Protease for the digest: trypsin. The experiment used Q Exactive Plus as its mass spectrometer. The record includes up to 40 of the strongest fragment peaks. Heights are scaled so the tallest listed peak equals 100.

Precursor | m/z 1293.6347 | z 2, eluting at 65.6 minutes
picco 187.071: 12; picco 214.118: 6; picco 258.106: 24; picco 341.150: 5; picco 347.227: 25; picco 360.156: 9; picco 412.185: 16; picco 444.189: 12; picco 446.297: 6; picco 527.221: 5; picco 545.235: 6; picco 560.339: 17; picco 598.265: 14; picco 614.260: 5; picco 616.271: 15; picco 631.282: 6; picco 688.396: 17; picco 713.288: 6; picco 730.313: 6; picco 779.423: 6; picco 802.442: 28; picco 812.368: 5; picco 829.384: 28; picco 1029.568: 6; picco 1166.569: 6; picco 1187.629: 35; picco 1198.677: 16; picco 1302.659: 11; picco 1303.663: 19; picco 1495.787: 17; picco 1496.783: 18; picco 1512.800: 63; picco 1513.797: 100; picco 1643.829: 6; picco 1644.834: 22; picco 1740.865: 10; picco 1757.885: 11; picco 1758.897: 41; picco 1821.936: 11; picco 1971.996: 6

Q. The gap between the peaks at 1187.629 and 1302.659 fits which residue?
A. The peaks are 115.030 apart, matching aspartate (D) with residue mass 115.027.

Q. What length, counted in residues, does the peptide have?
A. 25 residues long.

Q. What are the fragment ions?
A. 187.07 [b_2], 214.12 [int(NV)], 258.11 [b_3], 347.23 [y_3], 444.19 [b_4], 446.30 [y_4], 527.22 [b_5-H2O], 545.24 [b_5], 560.34 [y_5], 598.27 [b_6-H2O], 616.27 [b_6], 688.40 [y_7], 713.29 [b_7-NH3], 730.31 [b_7], 802.44 [y_8], 829.38 [b_8], 1029.57 [y_10], 1187.63 [y_12], 1302.66 [y_13], 1495.79 [y_15-NH3], 1496.78 [y_15-NH3 13C], 1512.80 [y_15], 1513.80 [y_15 13C], 1643.83 [y_16], 1740.87 [y_17-NH3], 1757.89 [y_17]

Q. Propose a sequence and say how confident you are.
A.
1. DAAWTANVNMPIDGTNINGANVSIK	99%

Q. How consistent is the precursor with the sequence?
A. From the calculated m/z, 1293.6345, an error of +0.2 ppm follows.

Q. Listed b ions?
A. b2, b3, b4, b5, b6, b7 and b8.

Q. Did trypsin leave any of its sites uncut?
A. None present.

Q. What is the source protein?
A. Gfo/Idh/MocA-like oxidoreductase N-terminal domain-containing protein (PHATRDRAFT_49287, B7GA38), residues 234 to 258 (not unique: other genes encoding it, 1).